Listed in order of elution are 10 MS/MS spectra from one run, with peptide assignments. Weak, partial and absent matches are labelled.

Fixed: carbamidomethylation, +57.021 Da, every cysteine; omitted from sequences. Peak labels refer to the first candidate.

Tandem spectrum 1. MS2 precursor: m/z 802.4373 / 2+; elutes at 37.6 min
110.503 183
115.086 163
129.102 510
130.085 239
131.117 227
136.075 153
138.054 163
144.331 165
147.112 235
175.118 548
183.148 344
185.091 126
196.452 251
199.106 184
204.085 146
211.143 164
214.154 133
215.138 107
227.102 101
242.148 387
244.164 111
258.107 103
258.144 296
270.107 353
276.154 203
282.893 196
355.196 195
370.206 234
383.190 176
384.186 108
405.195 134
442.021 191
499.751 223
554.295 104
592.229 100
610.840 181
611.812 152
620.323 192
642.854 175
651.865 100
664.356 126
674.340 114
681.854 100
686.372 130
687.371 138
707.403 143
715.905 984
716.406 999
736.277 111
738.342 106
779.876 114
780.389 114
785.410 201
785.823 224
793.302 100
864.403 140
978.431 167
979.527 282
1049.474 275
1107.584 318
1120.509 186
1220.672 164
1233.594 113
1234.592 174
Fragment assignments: no ion series assigned
Peptide candidates: unidentified

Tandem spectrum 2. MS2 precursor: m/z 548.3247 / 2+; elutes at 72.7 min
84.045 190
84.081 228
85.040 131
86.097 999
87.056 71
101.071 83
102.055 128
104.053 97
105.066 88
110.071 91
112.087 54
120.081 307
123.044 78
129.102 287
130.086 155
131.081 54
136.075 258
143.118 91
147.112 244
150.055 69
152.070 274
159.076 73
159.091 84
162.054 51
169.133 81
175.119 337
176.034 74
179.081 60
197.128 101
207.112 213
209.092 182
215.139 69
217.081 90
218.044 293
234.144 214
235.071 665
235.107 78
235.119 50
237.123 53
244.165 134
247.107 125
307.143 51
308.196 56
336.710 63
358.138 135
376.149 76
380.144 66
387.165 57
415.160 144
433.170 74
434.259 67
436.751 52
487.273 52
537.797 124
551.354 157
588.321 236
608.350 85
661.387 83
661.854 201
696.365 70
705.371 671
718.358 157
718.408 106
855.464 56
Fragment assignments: no ion series assigned
Peptide candidates: not identified

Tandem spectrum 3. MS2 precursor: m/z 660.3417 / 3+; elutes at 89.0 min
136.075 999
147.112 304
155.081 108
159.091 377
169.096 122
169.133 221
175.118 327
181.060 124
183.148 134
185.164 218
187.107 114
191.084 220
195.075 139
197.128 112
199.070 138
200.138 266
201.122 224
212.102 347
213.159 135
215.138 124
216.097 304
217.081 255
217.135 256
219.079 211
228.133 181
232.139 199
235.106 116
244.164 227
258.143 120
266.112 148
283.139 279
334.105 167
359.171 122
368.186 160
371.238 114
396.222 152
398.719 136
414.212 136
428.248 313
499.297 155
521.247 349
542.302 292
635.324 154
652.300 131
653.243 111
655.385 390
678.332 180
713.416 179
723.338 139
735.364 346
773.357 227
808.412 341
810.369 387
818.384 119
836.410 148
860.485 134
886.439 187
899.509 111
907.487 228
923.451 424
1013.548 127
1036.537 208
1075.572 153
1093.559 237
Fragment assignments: no ion series assigned
Peptide candidates: no peptide assigned

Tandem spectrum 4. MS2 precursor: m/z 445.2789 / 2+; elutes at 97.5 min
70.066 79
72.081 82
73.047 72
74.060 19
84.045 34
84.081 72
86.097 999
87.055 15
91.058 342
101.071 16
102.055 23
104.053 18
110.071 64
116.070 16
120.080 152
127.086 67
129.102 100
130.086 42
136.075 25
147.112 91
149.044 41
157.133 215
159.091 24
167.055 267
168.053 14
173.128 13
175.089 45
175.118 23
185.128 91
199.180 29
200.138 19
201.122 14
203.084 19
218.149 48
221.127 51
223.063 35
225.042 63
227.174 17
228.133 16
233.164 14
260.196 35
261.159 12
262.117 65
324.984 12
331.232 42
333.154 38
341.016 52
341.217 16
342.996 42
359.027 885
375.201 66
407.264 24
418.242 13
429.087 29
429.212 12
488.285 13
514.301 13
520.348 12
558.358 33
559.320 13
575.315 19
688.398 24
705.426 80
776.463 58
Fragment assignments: 84.081 (immonium K-NH3) | 86.097 (immonium L/I) | 87.055 (immonium N) | 120.080 (immonium F) | 129.102 (y1-H2O) | 130.086 (y1-NH3) | 147.112 (y1) | 157.133 (a2) | 185.128 (b2) | 200.138 (y2-H2O) | 201.122 (y2-NH3) | 218.149 (y2) | 331.232 (y3) | 333.154 (int. AFN) | 341.217 (int. NLL) | 375.201 (int. FNL) | 429.212 (b4-NH3) | 488.285 (int. FNLL) | 558.358 (y5) | 559.320 (b5) | 688.398 (y6-NH3) | 705.426 (y6) | 776.463 (y7)
Peptide candidates:
  LAFNLLAK - 0.90
From protein: Epidermal growth factor receptor kinase substrate 8-like protein 2 (EPS8L2, A0A671W9C0)

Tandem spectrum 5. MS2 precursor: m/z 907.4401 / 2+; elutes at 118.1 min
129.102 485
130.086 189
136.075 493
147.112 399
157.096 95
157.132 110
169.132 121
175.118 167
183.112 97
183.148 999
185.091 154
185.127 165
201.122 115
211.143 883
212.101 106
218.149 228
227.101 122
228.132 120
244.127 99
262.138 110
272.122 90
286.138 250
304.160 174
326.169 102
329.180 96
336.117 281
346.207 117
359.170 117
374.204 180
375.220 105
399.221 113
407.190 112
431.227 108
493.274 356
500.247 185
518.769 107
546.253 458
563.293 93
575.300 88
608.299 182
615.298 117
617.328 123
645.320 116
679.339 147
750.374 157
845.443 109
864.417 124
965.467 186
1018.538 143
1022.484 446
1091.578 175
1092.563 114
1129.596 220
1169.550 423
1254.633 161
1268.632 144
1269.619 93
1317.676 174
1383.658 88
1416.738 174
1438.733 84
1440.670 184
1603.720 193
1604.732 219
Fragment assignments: no ion series assigned
Peptide candidates: not identified

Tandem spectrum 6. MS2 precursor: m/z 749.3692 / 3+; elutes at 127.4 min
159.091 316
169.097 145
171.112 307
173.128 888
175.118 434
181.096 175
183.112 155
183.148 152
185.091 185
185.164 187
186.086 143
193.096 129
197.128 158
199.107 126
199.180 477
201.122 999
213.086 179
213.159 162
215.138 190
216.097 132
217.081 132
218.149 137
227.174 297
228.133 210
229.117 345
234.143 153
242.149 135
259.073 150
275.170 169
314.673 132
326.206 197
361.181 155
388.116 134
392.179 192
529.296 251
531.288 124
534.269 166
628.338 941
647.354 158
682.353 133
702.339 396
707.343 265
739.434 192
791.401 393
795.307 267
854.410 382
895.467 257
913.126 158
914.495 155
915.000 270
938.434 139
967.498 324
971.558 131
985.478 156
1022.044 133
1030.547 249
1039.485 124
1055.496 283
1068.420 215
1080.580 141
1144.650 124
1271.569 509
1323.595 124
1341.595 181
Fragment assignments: no ion series assigned
Peptide candidates: no reliable match

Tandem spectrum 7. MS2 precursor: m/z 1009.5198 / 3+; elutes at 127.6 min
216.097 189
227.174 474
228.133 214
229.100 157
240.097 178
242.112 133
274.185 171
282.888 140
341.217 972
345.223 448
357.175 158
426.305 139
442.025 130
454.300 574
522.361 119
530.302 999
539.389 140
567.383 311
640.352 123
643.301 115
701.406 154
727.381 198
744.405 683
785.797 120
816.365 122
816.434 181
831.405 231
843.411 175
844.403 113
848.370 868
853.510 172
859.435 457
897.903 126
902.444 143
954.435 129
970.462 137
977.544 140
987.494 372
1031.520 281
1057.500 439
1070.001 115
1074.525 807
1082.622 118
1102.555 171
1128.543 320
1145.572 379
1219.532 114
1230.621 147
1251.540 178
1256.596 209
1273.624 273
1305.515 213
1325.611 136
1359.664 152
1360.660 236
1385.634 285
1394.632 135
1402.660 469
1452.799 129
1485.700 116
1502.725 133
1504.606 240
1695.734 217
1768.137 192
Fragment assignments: no ion series assigned
Peptide candidates: unidentified

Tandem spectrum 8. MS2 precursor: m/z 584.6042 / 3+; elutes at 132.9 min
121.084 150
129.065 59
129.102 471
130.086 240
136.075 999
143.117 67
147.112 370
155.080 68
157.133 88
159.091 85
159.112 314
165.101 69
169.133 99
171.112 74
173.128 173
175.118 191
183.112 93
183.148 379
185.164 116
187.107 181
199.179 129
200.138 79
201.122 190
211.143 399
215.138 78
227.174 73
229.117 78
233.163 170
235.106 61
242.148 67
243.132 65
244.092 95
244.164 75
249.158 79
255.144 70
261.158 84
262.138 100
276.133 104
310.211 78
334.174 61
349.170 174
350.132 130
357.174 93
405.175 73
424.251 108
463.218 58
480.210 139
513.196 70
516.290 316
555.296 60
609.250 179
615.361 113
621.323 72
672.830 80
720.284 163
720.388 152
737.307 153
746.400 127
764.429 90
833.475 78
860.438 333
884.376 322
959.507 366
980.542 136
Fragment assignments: no ion series assigned
Peptide candidates: unidentified

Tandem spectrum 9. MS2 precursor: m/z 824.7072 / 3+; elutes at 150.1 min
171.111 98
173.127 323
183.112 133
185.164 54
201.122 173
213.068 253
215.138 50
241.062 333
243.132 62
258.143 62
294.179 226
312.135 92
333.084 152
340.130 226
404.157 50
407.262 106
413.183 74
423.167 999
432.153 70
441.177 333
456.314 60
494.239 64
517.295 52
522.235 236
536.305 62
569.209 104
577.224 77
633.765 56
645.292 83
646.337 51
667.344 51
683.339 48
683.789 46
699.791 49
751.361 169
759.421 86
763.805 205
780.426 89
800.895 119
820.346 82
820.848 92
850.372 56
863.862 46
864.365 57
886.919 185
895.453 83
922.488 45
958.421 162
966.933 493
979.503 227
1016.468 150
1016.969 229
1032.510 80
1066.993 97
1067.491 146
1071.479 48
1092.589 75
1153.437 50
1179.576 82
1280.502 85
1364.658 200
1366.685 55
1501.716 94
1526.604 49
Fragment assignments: no ion series assigned
Peptide candidates: no confident match

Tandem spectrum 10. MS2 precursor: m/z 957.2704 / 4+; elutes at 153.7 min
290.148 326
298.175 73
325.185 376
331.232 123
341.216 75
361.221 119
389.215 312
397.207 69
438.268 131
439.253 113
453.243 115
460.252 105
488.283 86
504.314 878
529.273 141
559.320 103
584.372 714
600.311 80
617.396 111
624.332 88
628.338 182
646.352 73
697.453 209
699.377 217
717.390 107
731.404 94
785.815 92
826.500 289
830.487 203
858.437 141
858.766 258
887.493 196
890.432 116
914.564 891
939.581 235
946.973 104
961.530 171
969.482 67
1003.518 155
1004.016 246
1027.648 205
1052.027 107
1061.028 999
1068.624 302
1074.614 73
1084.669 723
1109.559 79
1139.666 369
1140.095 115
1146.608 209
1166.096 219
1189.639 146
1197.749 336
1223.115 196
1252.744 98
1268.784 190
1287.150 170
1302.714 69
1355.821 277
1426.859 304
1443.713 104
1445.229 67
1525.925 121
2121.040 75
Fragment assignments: no ion series assigned
Peptide candidates: unknown

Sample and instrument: Species of origin: Sparus aurata. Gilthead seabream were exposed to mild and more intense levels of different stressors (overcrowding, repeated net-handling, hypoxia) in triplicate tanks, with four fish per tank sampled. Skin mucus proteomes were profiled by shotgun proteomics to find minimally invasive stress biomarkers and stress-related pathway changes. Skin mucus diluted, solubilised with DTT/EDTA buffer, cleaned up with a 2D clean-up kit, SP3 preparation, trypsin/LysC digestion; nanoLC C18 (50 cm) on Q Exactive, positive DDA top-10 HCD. The sample: material: skin mucus; treatment: hypoxia. The proteins were cleaved with trypsin. Measurements were performed with Q Exactive as the instrument.